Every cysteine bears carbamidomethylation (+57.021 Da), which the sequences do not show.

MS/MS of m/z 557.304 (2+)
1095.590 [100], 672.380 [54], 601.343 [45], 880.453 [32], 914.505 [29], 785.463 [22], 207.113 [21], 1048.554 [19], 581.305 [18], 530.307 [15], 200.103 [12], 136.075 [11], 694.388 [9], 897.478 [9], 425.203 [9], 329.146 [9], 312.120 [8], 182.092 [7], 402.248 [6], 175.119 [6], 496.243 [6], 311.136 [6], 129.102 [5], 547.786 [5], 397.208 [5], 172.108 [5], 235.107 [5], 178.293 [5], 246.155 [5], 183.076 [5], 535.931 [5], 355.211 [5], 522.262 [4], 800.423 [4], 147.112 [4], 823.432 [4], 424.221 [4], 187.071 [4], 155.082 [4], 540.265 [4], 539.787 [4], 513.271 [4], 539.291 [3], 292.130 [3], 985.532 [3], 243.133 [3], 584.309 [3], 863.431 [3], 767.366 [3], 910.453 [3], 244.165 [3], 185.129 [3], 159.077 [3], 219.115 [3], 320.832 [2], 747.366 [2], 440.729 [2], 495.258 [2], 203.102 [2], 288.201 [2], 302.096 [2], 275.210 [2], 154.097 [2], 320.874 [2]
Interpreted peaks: 175.119: y1; 246.155: y2; 402.248: y3; 530.307: y4; 601.343: y5; 672.380: y6; 785.463: y7; 914.505: y8; 985.532: y9; 200.103: b2; 329.146: b3; 513.271: b5; 584.309: b6; 897.478: y8-NH3; 182.092: b2-H2O; 183.076: b2-NH3; 311.136: b3-H2O; 312.120: b3-NH3; 424.221: b4-H2O; 425.203: b4-NH3; 495.258: b5-H2O; 496.243: b5-NH3; 172.108: a2; 185.129: internal LA; 243.133: internal EL
Candidate: QAELAAQK(fo)AR
Est. probability: 90%
PTMs: formylation on K8
Formula: C46H80N16O16
Monoisotopic mass: 1112.5938 Da
Explained intensity: 47%
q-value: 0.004
Source protein: Arginine and glutamate-rich protein 1 (Arglu1, Q3UL36)
Taxon: Mus musculus
Order taken from the database: none

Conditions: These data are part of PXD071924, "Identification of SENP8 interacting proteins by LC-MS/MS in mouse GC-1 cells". The analysed material came from Mus musculus. Conditions of this sample: strain: GC-1 spermatogonial cell line; material: cell lysate; genotype: Flag-SENP8 overexpression; extract: anti-Flag immunoprecipitation, in-gel digest. Digested with trypsin. The experiment used Orbitrap Fusion Lumos as its mass spectrometer. The peak lists were processed by MaxQuant, which moves fragments of known charge to their 1+ m/z.